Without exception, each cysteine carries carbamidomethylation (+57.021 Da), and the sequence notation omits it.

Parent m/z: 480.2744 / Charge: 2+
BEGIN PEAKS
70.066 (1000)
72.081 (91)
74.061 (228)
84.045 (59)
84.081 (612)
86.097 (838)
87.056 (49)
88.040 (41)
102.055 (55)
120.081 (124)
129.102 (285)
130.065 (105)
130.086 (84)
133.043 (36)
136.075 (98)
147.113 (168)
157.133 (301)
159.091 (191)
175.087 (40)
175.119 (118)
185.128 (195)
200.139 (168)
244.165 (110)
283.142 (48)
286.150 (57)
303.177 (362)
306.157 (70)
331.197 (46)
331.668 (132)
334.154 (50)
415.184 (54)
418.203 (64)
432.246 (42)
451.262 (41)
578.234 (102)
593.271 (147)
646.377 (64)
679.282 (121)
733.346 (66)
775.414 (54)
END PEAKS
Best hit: LAETLTSPK (high, 99%)
Molecular formula: C42H74N10O15
Theoretical neutral mass: 958.5335 Da
Error: +0.8 ppm
Explained intensity: 64%
Bonds covered: 6 of 8
Order taken from the database: L1-A2, T4-L5
Explained peaks:
* 70.066 = imm. P
* 86.097 = imm. L/I
* 84.081 = imm. K-NH3
* 157.133 = a2
* 129.102 = y1-H2O
* 74.061 = imm. T
* 185.128 = b2
* 147.113 = y1
* 244.165 = y2
* 130.086 = y1-NH3
* 646.377 = y6
* 84.045 = imm. E-H2O
* 102.055 = imm. E
* 775.414 = y7
* 331.197 = y3
* 432.246 = y4
Probably mixed in: KYDWPATCDQR (3+, m/z 480.55): y1 175.119, y2 303.177, y3 418.203, y4 578.234, b4 593.271, y5 679.282

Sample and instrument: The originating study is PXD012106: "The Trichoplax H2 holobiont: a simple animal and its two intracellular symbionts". Species of origin: Trichoplax sp. H2. Sample conditions: material: whole animals. enzyme=trypsin. The mass spectrometer used was Q Exactive, with HCD as the fragmentation method.